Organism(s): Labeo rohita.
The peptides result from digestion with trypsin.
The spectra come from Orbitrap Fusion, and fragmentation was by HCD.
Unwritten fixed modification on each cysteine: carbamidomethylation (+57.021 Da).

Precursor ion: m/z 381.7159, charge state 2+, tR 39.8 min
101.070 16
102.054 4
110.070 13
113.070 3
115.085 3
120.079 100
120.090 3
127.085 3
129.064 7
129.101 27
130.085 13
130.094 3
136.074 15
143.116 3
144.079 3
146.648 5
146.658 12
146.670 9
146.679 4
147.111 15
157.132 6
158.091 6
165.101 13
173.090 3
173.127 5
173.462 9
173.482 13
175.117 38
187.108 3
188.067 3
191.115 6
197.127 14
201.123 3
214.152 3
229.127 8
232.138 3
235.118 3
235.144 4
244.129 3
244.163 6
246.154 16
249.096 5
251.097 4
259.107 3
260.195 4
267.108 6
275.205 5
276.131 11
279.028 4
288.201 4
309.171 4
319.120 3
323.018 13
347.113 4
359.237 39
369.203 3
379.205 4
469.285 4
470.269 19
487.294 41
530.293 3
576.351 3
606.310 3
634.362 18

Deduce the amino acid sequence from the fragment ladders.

For precursor m/z 381.7159 and charge 2+: neutral mass 761.417 Da.

y series | from C-terminus | start H2O + H+ (19.018):
y1 175.117: +156.099 = R
y2 246.154: +71.037 = A
y3 359.237: +113.083 = L/I
y4 487.294: +128.057 = Q
y5 634.362: +147.068 = F
Between the last y ion and the whole peptide (MH+): 128.06 = a mass that would fit Q, or A + G

b series, N-terminal residue first, counted from a proton (1.007):
b 129.064: +128.057 = a mass that would fit Q, or A + G
b 276.131: +147.067 = F

These steps get as far as {128.057}FQLAR, leaving the gaps open. L = Leu or Ile.

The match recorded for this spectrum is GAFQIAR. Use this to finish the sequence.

GA weighs 128.059, for the gap of 128.057.
The peptide's calculated mass is 761.418 Da.

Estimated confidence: high, 99%
Peaks accounted for:
101.070	a2
120.079	imm F
129.064	b2
158.091	y1-NH3
175.117	y1
229.127	y2-NH3
246.154	y2
276.131	b3
309.171	y5-NH3++
359.237	y3
469.285	y4-H2O
470.269	y4-NH3
487.294	y4
634.362	y5